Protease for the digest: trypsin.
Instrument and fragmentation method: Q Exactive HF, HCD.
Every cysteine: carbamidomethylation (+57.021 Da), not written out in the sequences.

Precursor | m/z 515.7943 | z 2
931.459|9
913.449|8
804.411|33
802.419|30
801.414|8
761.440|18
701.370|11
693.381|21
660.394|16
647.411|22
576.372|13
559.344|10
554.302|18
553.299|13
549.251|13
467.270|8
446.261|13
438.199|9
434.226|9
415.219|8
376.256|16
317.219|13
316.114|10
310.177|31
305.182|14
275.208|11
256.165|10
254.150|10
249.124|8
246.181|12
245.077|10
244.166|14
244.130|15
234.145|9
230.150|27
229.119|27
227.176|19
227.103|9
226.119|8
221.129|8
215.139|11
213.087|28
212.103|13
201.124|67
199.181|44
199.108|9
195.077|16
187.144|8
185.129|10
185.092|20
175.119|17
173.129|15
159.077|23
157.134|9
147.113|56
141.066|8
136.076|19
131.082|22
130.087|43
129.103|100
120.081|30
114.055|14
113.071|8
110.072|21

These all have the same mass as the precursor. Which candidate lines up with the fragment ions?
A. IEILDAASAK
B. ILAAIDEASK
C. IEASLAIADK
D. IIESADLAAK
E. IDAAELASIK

Option: B; peptide: ILAAIDEASK. Matched b and y ions stand at 2 for A, 7 for B, 2 for C, 3 for D and 3 for E.

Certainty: confident, 99%
Fragment annotation:
| m/z | ion |
|---|---|
| 129.103 | y1-H2O |
| 130.087 | y1-NH3 |
| 147.113 | y1 |
| 199.181 | a2 |
| 227.176 | b2 |
| 234.145 | y2 |
| 256.165 | int(LAA) |
| 305.182 | y3 |
| 316.114 | int(DEA) |
| 434.226 | y4 |
| 549.251 | y5 |
| 804.411 | y8 |